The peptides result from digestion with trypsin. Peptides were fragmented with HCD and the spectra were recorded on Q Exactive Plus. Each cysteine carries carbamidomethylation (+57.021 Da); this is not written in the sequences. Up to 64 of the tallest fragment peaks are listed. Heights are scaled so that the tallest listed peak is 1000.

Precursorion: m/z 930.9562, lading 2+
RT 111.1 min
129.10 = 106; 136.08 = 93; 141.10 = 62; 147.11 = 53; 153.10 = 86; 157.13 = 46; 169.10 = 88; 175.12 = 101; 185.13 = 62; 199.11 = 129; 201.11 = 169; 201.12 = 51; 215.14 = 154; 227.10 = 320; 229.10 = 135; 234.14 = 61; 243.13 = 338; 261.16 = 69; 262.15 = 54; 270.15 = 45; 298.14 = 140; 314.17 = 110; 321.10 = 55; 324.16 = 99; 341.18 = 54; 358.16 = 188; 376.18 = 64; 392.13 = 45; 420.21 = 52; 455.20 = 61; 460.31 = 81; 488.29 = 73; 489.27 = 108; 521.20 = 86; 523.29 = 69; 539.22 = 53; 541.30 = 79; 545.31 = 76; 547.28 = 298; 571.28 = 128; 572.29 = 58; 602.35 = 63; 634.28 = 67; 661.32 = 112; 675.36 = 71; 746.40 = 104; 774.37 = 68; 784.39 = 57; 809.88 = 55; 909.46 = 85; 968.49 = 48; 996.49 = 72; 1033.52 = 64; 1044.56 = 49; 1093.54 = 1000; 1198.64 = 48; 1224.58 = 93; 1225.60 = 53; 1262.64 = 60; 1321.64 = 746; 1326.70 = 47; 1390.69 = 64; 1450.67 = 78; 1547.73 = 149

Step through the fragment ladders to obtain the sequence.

The precursor is at m/z 930.9562, its charge is 2+, and its neutral mass is 1859.898 Da.

y ladder (C-terminus first), start = water + proton (19.018):
y1 175.12: +156.10 = R
y ion 675.36: +500.24 = residues not identified by this step
y ion 746.40: +71.04 = A
y ion 909.46: +163.06 = Y
y ion 996.49: +87.03 = S
y ion 1093.54: +97.05 = P
y ion 1224.58: +131.04 = M
y ion 1321.64: +97.06 = P
y ion 1450.67: +129.03 = E
y ion 1547.73: +97.06 = P
Last y ion to MH+: 313.18 = residues not identified by this step

b ladder (N-terminus first), start = proton (1.007):
b2 243.13: +242.12 = a mass that would fit E + L/I, or K + N
b3 314.17: +71.04 = A

What the steps support is [242.12 Da]APEPMPSYA[500.24 Da]R; they leave the rest open.

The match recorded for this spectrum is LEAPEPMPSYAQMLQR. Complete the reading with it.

LE weighs 242.127, for the gap of 242.12.
QMLQ weighs 500.242, for the gap of 500.24.
The whole peptide comes to 1859.891 Da, against 1859.898 measured.

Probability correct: 99%
Identified fragments:
mz,ion
136.08,imm. Y
141.10,internal AP-CO
169.10,internal AP
175.12,y1
199.11,internal PE-CO
201.11,internal PM-CO
215.14,a2
227.10,internal PE
229.10,internal PM
243.13,b2
298.14,internal EAP
314.17,b3
324.16,internal PEP
455.20,internal PEPM
547.28,y9++
661.32,y11++
675.36,y5
746.40,y6
774.37,y13++
809.88,y14++
909.46,y7
996.49,y8
1093.54,y9
1224.58,y10
1321.64,y11
1450.67,y12
1547.73,y13